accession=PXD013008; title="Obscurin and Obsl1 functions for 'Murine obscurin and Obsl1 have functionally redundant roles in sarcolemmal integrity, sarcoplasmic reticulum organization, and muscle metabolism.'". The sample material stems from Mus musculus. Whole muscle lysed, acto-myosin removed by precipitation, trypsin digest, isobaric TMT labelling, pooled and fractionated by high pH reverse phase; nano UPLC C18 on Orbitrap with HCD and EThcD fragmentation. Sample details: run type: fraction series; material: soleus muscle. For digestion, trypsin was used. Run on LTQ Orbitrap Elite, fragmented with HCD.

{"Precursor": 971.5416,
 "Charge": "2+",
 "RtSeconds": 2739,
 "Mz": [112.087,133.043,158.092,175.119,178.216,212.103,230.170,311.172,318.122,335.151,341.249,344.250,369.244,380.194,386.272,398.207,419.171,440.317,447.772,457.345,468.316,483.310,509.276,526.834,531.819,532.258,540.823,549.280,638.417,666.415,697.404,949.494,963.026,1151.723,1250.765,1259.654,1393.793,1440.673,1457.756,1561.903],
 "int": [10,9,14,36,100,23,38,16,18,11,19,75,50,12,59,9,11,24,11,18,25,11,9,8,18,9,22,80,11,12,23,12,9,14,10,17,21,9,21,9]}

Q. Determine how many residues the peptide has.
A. Residue count: 15.

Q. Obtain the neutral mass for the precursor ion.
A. 1941.069 Da, from (m/z − 1.00728) × 2.

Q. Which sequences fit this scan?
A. (tmt)-RVPTPNVSVVDLTC(cam)R (99%)

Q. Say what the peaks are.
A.
- R-NH3 immonium, 112.087
- C(cam) immonium, 133.043
- y1-NH3, 158.092
- y1, 175.119
- int. PN, 212.103
- cleaved tag, 230.170
- int. PNV, 311.172
- y2-NH3, 318.122
- y2, 335.151
- b1, 386.272
- int. PNVS, 398.207
- y3-NH3, 419.171
- a2, 457.345
- b2-NH3, 468.316
- int. PTPNV, 509.276
- b8-H2O++, 531.819
- y4-NH3, 532.258
- b8++, 540.823
- y4, 549.280
- b4-NH3, 666.415
- b11++, 697.404
- y8, 949.494
- prec-NH3++, 963.026
- y11, 1259.654
- b11, 1393.793
- y13, 1457.756

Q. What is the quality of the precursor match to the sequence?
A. Calc. m/z 971.5407, error +0.9 ppm.

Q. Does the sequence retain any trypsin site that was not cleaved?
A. missed=1; after R1.

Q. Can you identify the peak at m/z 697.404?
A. That's b11++ at m/z 697.404, in other words the first 11 residues (RVPTPNVSVVD), charge 2+.